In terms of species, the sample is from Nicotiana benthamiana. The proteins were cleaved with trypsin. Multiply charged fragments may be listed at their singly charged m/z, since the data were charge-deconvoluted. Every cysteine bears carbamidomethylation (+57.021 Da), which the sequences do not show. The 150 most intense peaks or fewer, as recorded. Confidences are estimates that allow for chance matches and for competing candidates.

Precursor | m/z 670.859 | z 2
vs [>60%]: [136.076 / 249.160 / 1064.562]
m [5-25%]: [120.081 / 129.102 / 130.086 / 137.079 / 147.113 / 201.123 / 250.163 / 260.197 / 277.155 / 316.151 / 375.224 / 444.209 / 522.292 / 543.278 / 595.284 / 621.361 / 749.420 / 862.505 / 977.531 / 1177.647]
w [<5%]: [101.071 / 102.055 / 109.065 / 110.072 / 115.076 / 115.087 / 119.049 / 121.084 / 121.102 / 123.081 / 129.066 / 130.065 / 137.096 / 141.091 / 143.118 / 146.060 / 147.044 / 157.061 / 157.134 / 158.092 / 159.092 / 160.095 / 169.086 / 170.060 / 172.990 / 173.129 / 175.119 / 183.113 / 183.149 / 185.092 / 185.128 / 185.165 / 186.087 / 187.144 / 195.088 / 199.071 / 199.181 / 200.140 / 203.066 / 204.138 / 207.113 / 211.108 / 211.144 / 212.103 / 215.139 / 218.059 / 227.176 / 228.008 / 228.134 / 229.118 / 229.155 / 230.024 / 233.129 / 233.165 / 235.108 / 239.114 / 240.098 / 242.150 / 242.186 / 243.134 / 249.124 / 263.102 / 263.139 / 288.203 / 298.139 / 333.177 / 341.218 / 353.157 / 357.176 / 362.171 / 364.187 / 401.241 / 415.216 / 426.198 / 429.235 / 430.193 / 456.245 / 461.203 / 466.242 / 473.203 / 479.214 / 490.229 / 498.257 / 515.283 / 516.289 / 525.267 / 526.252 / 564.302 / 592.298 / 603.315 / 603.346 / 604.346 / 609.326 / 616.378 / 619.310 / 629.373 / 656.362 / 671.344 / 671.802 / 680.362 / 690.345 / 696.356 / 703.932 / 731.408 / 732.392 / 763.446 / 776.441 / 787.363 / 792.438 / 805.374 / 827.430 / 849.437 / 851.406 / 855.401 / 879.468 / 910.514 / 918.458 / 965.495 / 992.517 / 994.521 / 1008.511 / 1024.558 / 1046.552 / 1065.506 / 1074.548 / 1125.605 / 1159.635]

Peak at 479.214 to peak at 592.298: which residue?
Gap: 113.084 | Match: leucine or isoleucine (L/I) | Residue mass: 113.084

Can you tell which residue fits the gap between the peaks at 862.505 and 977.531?
The spacing comes out at 115.026. That corresponds to aspartate (D), residue mass 115.027.

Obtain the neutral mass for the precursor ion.
The calculation (m/z − 1.00728) × 2 returns 1339.703 Da.

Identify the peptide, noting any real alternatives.
YLSDIQVFDLK
Est. probability: 0.99
Not ruled out: none

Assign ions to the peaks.
m/z 136.08: immonium Y
m/z 249.16: a2
m/z 1064.56: y9
m/z 277.16: b2
m/z 120.08: immonium F
m/z 522.29: y4
m/z 260.20: y2
m/z 862.51: y7
m/z 621.36: y5
m/z 250.16: a2 isotope
m/z 749.42: y6
m/z 147.11: y1
m/z 977.53: y8
m/z 375.22: y3
m/z 129.10: y1-H2O
m/z 1177.65: y10
m/z 316.15: int. LSD
m/z 137.08: immonium Y isotope
m/z 444.21: int. SDIQ
m/z 130.09: y1-NH3
m/z 201.12: int. LS
m/z 479.21: b4
m/z 732.39: y6-NH3
m/z 242.15: int. IQ
m/z 228.13: int. QV
m/z 357.18: int. DIQ
m/z 490.23: int. QVFD
m/z 101.07: immonium Q
m/z 364.19: b3
m/z 298.14: int. LSD-H2O
m/z 731.41: y6-H2O
m/z 456.25: int. DIQV
m/z 263.10: int. FD
m/z 564.30: a5
m/z 362.17: int. VFD
m/z 200.14: int. QV-CO
m/z 242.19: y2-H2O
m/z 173.13: int. LS-CO
m/z 203.07: int. SD
m/z 461.20: b4-H2O
m/z 229.12: int. DI
m/z 1046.55: y9-H2O
m/z 121.08: immonium F isotope
m/z 429.24: int. LSDI
m/z 341.22: int. IQV
m/z 235.11: int. FD-CO
m/z 592.30: b5
m/z 183.11: int. LS-H2O
m/z 603.35: y5-H2O
m/z 1159.64: y10-H2O

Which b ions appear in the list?
b2, b3, b4 and b5.